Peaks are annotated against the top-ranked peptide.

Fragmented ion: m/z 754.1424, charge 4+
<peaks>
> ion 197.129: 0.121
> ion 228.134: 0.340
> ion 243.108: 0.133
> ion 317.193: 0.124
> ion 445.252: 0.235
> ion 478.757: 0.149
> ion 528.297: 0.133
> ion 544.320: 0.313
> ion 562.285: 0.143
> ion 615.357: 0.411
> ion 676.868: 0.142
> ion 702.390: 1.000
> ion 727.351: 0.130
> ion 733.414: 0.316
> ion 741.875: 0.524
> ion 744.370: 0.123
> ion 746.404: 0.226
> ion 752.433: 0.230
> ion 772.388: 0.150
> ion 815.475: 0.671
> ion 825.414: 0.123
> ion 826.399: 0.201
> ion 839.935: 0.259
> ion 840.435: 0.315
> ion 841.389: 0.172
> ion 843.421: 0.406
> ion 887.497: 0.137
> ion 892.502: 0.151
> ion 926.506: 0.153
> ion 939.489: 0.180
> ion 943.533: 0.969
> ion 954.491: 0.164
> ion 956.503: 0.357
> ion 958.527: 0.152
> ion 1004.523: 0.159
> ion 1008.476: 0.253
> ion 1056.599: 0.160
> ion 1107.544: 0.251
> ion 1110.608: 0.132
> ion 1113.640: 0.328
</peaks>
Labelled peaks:
y3 +AAR 317.193
y4 +Q 445.252
y5 +V 544.320
y6 +A 615.357
y7 +S 702.390
y8 +L 815.475
y9 +Q 943.533
y11 +GI 1113.640
b2 +VQ 228.134
b7 772.388
b8 +A 843.421
b9 +I 956.503
y9-NH3 926.506
b8-H2O 825.414
b8-NH3 826.399
internal QN 243.108
Interpretation: VQNTSLEAIVQNASSDNQGIQLSAVQAAR picked at isotope +1
Match confidence: probable, 90%
PTMs: none
Chemical formula: C124H210N40O47
Share of listed intensity explained: 56%
Cleavages seen: 12 of 28
Protein match: Importin subunit alpha-3 (KPNA4, O00629)
Location: 68-96
Taxon: Homo sapiens
Observed mass: 3012.540 Da (M+1 peak)
Residues whose order the peaks leave open: V1-Q2, N3-E7, V10-Q18, G19-I20, A27-R29

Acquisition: Origin (species): Homo sapiens. Conditions of this sample: strain: NB4; material: cells; medium: RPMI-1640; method: label-free nanoLC-MS/MS, Q Exactive, Top10 HCD. Digested with trypsin. Precursors were fragmented using HCD.